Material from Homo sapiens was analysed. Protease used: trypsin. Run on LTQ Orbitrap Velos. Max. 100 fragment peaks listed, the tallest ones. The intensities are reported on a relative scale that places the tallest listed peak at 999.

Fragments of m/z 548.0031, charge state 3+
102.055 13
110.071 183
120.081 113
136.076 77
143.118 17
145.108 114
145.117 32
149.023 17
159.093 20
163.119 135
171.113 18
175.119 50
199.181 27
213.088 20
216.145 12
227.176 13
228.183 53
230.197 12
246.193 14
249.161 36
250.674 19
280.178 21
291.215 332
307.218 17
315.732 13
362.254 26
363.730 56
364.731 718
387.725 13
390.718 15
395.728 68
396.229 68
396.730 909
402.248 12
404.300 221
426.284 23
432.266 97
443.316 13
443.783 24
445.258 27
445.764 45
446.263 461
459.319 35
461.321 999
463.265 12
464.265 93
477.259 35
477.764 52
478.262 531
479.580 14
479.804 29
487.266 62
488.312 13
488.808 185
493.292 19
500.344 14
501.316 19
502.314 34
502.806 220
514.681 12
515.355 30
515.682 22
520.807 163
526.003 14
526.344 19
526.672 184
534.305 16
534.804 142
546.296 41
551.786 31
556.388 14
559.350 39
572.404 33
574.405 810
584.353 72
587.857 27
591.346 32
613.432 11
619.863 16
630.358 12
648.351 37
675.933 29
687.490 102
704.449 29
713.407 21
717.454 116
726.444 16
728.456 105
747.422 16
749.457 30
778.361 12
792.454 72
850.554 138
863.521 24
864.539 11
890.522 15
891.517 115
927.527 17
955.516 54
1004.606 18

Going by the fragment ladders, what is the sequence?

Since the precursor at m/z 548.0031 has charge 3+, its neutral mass is 1640.987 Da.

y ions: C-terminus first, starting mass water plus a proton (19.018):
y1 291.215: +272.197 = K(+144.10)
y2 404.300: +113.085 = L/I
y3 461.321: +57.021 = G
y4 574.405: +113.084 = L/I
y5 687.490: +113.085 = L/I
y6 850.554: +163.064 = Y
Delta mass, final y ion to intact peptide (MH+): 791.44 = residues not identified by this step

b series, N-terminal residue first, counted from a proton (1.007):
b(n) 792.454: +791.447 = residues not identified by this step
b(n) 955.516: +163.062 = Y

Partial sequence: (791.447 Da)YLLGLK(itraq4). Any L could be I.

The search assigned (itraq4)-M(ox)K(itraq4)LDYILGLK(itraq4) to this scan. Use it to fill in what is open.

791.447: (itraq4)-M(ox)K(itraq4)LD, 791.445 by calculation
Its calculated mass is 1640.990 Da, and the precursor gives 1640.987.

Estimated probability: 99%
Fragment assignments: y1 = 291.215, y2 = 404.300, y3 = 461.321, y4 = 574.405, y5 = 687.490, y6 = 850.554, y9^2+ = 675.933, b4 = 792.454, b4^2+ = 396.730, b5 = 955.516, b5^2+ = 478.262, b6^2+ = 534.804, b7^2+ = 591.346, b8^2+ = 619.863, y3-H2O = 443.316, y4-H2O = 556.388, b2-CH4SO = 500.344, b3-CH4SO = 613.432, b4-CH4SO = 728.456, b4-H2O^2+ = 387.725, b5-CH4SO = 891.517, b6-CH4SO = 1004.606, a5 = 927.527, p-CH4SO^3+ = 526.672, internal LG-CO = 143.118, internal LG = 171.113, internal IL-CO = 199.181, internal IL = 227.176, internal K(itraq4)LD = 501.316, Imm-Y = 136.076, intact tag = 145.108